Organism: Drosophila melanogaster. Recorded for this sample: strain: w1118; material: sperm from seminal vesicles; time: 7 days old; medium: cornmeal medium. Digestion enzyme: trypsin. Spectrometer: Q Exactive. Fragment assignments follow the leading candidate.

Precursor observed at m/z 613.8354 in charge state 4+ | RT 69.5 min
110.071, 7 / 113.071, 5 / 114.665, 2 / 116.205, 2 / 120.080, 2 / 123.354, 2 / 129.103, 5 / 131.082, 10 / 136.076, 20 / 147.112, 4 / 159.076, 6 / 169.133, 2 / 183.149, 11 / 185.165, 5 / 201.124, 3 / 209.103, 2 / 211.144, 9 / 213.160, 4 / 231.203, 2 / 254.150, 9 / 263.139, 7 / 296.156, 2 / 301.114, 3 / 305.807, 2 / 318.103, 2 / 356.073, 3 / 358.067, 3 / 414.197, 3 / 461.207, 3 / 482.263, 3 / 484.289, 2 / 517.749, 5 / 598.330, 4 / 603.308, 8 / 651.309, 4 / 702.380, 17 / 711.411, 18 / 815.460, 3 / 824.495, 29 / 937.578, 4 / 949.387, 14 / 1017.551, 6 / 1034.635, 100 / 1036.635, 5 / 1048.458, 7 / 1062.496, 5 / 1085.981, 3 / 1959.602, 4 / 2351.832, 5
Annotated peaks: 147.112: y1, 484.289: y4, 598.330: y5, 711.411: y6, 824.495: y7, 937.578: y8, 1034.635: y9, 159.076: b2, 129.103: y1-H2O, 254.150: b3-H2O, 651.309: b13-H2O^2+, 131.082: a2, 183.149: PL-CO internal, 201.124: LS internal, 211.144: PL internal, 263.139: YV internal, 110.071: imm. H, 136.076: imm. Y
Best hit: GTLSTTGHSTNYVVPLLLNTHVK - 0.90
Chemical formula: C109H178N30O34; Monoisotopic mass: 2451.3122 Da; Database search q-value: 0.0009; From protein: Dynein heavy chain at 62B (Dhc62B, Q7KVA7); Species: Drosophila melanogaster; Neutral mass: 2451.312 Da; Order not fixed by the main ion series: G1-T2, L3-V14, T20-V22